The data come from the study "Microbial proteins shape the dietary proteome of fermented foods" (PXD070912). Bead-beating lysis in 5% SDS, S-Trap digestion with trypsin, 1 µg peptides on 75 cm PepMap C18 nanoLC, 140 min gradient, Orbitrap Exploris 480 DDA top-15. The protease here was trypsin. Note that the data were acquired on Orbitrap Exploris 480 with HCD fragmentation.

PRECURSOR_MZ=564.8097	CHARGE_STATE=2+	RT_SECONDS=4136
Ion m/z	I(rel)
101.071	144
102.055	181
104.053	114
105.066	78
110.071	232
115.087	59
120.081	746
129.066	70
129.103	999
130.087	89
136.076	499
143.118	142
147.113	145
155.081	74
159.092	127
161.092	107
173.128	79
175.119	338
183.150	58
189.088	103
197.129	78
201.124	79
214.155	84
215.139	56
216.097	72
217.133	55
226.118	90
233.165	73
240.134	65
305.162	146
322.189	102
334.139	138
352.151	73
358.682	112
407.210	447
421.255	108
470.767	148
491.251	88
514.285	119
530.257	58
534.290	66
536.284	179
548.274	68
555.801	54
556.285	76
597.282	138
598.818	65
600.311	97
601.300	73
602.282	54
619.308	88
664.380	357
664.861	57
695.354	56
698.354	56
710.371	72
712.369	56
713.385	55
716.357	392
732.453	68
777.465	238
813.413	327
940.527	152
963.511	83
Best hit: TSYLKDVFR - 99%
Modified residues: none; Theoretical neutral mass: 1127.5975 Da; Explained intensity: 38%; Backbone bonds with an ion: 8 of 8; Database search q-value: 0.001; Order taken from the database: none
Marked peaks:
mz,ion
120.08,imm. F
136.08,imm. Y
161.09,a2
175.12,y1
189.09,b2
305.16,y2-NH3
322.19,y2
334.14,b3-H2O
352.15,b3
421.26,y3
470.77,y7 2+
514.29,y8 2+
536.28,y4
555.80,prec-H2O 2+
664.38,y5
777.47,y6
940.53,y7